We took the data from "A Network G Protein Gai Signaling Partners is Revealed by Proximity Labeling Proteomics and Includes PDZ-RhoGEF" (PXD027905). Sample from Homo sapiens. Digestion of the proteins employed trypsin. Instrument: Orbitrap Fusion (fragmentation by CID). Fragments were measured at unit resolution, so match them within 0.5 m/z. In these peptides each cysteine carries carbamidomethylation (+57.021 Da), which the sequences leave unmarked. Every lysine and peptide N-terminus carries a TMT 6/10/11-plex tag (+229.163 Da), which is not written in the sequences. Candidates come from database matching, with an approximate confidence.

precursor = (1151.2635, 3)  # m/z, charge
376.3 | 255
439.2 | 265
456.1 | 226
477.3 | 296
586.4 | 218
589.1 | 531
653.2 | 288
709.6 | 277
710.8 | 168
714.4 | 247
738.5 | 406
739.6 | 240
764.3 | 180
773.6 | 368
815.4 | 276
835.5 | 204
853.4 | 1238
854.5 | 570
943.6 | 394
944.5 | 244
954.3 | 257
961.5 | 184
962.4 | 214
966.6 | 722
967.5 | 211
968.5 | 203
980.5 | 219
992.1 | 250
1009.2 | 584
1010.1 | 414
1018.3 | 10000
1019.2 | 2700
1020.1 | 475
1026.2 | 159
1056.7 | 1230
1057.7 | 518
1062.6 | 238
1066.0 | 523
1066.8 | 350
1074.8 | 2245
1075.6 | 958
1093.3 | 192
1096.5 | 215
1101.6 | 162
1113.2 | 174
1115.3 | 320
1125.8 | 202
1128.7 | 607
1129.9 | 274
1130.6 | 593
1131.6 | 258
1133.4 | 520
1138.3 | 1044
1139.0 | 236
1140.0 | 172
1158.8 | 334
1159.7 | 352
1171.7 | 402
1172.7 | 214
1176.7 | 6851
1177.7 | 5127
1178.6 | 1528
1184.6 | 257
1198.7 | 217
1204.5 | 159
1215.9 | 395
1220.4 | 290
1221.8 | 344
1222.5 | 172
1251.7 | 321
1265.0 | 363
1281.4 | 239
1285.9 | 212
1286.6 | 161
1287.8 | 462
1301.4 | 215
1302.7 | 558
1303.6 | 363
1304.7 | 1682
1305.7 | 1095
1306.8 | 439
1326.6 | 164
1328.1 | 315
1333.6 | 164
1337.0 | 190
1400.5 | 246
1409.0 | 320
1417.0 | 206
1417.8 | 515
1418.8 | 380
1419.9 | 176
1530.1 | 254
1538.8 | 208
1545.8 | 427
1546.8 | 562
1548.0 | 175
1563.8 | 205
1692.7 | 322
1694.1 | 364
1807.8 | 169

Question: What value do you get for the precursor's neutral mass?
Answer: 3450.769 Da = 3 × (m/z − 1.00728).

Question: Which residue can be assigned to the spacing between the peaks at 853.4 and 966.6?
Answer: They sit 113.2 apart, and that matches leucine or isoleucine (L/I) (residue mass 113.1).

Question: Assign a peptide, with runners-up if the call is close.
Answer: LLEETQLDMNEFDNLLQPIIDTCTK
Match probability: 0.99
Also possible: n/a

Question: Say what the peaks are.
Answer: 376.3 (y1); 477.3 (y2); 714.4 (b4); 738.5 (y4); 739.6 (y4 13C); 815.4 (b5); 835.5 (y5-H2O); 853.4 (y5); 854.5 (y5 13C); 943.6 (b6); 944.5 (b6 13C); 966.6 (y6); 967.5 (y6 13C); 1018.3 (b15^2 or y15^2); 1056.7 (b7); 1057.7 (b7 13C); 1062.6 (y7-NH3); 1074.8 (b16^2); 1138.3 (b17^2); 1159.7 (y8-NH3); 1171.7 (b8); 1172.7 (b8 13C); 1176.7 (y8); 1177.7 (y8 13C); 1198.7 (y18^2); 1302.7 (b9); 1303.6 (b9 13C); 1304.7 (y9); 1305.7 (y9 13C); 1417.8 (y10); 1418.8 (y10 13C); 1538.8 (b24^2); 1545.8 (b11); 1807.8 (b13)

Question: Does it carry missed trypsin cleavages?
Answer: No missed sites.

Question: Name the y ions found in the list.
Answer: y1, y2, y4, y5, y6, y8, y9, y10 and y18.

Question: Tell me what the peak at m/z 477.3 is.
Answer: m/z 477.3, ion y2, the last 2 residues (TK), charge 1+.